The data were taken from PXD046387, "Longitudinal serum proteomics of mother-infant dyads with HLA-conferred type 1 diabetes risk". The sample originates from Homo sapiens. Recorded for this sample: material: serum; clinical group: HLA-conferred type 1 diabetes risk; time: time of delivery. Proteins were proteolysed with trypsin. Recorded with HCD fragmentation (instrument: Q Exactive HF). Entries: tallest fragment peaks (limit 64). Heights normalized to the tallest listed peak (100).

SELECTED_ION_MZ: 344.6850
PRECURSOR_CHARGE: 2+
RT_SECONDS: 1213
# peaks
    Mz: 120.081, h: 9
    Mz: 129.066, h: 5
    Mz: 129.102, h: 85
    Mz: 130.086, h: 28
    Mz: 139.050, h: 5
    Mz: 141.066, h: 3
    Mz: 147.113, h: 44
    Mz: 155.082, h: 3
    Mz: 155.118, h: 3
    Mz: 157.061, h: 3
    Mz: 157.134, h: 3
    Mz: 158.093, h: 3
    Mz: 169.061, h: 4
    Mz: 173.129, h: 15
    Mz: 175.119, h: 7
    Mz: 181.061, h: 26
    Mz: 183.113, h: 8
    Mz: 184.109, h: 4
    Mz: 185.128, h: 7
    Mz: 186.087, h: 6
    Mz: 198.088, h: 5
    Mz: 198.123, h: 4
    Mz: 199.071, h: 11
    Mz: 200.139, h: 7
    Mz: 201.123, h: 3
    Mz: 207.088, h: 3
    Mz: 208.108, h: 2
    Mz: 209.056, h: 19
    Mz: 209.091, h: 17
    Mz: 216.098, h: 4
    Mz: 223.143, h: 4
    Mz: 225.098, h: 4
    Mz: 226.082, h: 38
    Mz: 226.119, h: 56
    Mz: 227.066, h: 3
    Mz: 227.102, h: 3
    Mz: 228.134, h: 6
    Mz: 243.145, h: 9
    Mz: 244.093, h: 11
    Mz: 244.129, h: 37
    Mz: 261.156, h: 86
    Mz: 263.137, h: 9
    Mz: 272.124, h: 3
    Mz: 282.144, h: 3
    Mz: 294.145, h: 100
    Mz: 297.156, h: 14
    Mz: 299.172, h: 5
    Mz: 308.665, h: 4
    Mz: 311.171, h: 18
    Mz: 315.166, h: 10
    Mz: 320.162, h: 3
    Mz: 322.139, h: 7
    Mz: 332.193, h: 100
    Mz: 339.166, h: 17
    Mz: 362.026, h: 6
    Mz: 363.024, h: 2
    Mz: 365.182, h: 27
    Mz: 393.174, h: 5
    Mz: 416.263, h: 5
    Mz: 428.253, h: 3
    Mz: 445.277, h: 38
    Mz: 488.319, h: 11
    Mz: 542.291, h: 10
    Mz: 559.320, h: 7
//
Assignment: EGGLKGQ (weak, 60%); anything else (weak, 40%)
Peak annotations:
129.066 y1-H2O
169.061 b2-H2O
186.087 y2-H2O
216.098 a3
223.143 y4^2+
226.082 b3-H2O
228.134 int. GGL
244.093 b3
263.137 b6-NH3^2+
315.166 y3-NH3
332.193 y3
339.166 b4-H2O
428.253 y4-NH3
445.277 y4
542.291 b6
559.320 y6